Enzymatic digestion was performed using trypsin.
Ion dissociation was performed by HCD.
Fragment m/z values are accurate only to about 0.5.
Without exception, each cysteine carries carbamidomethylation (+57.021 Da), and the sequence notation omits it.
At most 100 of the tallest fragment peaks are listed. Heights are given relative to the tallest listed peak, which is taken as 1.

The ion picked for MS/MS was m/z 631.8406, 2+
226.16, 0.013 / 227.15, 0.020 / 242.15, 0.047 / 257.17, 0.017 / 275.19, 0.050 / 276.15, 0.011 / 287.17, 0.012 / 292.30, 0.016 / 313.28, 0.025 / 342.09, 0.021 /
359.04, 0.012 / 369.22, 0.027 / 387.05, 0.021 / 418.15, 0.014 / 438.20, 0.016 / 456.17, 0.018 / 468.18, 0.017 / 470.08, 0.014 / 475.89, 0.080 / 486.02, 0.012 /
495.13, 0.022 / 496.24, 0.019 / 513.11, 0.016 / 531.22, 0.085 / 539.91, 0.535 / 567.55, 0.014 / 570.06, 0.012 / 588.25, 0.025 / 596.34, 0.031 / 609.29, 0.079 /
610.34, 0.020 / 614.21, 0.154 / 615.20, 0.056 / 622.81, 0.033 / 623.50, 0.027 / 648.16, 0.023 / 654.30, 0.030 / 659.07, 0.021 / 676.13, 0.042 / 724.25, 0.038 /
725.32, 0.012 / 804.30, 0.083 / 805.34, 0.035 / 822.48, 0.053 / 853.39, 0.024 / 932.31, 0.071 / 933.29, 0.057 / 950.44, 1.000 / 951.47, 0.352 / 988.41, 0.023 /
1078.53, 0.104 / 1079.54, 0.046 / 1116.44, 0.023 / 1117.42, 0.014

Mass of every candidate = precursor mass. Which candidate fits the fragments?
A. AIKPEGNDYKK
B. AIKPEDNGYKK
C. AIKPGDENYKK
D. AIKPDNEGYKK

AIKPEDNGYKK, option B. Compare the matched b and y ions: 13 for A, 15 for B, 12 for C and 13 for D.

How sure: near certain
Peak annotations:
275.19 y2
313.28 b3
438.20 y3
475.89 y8^2
495.13 y4
531.22 y9-H2O^2 or y9-NH3^2
539.91 y9^2
596.34 y10^2
609.29 y5
610.34 y5 iso1
622.81 precursor-H2O^2
654.30 b6
724.25 y6
725.32 y6 iso1
853.39 y7
950.44 y8
951.47 y8 iso1
988.41 b9
1078.53 y9
1079.54 y9 iso1
1116.44 b10
1117.42 b10 iso1